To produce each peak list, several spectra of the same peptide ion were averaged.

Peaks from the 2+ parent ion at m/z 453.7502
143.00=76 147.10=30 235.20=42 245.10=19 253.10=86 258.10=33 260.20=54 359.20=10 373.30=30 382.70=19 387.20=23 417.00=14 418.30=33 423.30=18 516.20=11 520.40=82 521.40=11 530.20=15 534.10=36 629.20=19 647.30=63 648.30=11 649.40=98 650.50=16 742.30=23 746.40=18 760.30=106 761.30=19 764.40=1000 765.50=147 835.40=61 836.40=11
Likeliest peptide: AADEFLLK
Reliability: 99%
Also possible: none close
Mods: none | Intensity explained: 88% | Species: Schizosaccharomyces pombe | Residues the ladder does not order: none
Assigned peaks: 143.00: b2 | 147.10: y1 | 258.10: b3 | 260.20: y2 | 373.30: y3 | 387.20: b4 | 418.30: y7++ | 516.20: b5-H2O | 520.40: y4 | 521.40: y4 isotope | 534.10: b5 | 647.30: b6 | 648.30: b6 isotope | 649.40: y5 | 650.50: y5 isotope | 742.30: b7-H2O | 760.30: b7 | 761.30: b7 isotope | 764.40: y6 | 765.50: y6 isotope | 835.40: y7 | 836.40: y7 isotope

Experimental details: The biological source of the sample is Schizosaccharomyces pombe. The method of fragmentation was CID. Low-resolution MS/MS; allow 0.5 m/z on fragment masses.